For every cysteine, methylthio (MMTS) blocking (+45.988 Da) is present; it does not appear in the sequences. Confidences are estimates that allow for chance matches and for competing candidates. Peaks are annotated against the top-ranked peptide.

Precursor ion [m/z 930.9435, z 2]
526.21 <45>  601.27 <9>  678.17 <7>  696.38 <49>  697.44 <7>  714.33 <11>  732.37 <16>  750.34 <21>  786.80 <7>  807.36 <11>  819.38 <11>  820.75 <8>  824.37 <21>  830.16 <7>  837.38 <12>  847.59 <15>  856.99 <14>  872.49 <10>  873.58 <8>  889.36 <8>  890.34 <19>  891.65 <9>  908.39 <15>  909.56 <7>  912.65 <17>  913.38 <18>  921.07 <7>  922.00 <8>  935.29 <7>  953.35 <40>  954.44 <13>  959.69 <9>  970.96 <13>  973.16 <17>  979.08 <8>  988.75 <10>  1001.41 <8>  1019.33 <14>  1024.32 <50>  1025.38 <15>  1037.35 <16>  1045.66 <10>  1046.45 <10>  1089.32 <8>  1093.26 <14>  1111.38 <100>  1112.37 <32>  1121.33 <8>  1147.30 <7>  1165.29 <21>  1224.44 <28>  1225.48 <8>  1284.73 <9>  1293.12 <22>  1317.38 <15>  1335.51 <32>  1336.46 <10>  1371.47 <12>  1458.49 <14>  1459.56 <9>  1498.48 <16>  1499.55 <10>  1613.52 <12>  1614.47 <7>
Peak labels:
  526.21 y4
  678.17 y6-H2O
  696.38 y6
  697.44 y6 13C
  732.37 b7-H2O
  750.34 b7
  786.80 y14²⁺
  807.36 y7-NH3
  819.38 b8-H2O
  824.37 y7
  830.16 y15²⁺
  837.38 b8
  890.34 b9-H2O
  908.39 b9
  909.56 b9 13C
  922.00 p-H2O²⁺
  935.29 y8-H2O
  953.35 y8
  954.44 y8 13C
  1019.33 b10-H2O
  1024.32 y9
  1025.38 y9 13C
  1037.35 b10
  1111.38 y10
  1112.37 y10 13C
  1147.30 b11-H2O
  1165.29 b11
  1224.44 y11
  1225.48 y11 13C
  1317.38 b13-H2O
  1335.51 b13
  1336.46 b13 13C
  1371.47 y12
  1458.49 y13
  1459.56 y13 13C
  1498.48 b14
  1499.55 b14 13C
  1613.52 b15
  1614.47 b15 13C
Peptide call: DSSLSFLSAEQGIYDTK 0.99
Formula: C81H125N19O31
Calculated monoisotopic mass: 1859.8789 Da
Intensity explained: 73%
Backbone bonds with an ion: 13 of 16
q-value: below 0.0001
Precursor neutral mass: 1859.872 Da
Order taken from the database: D1-S2, G12-I13, T16-K17

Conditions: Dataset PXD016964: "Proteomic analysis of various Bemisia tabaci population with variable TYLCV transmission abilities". This one is from Bemisia tabaci. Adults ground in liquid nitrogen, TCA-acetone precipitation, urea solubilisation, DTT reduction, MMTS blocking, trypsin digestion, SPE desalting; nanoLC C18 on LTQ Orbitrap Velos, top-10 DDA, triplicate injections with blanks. Conditions of this sample: material: whole adult insects; medium: cotton seedlings. Digest: trypsin. The measurements were made on LTQ Orbitrap Velos. Fragment m/z values are accurate only to about 0.5.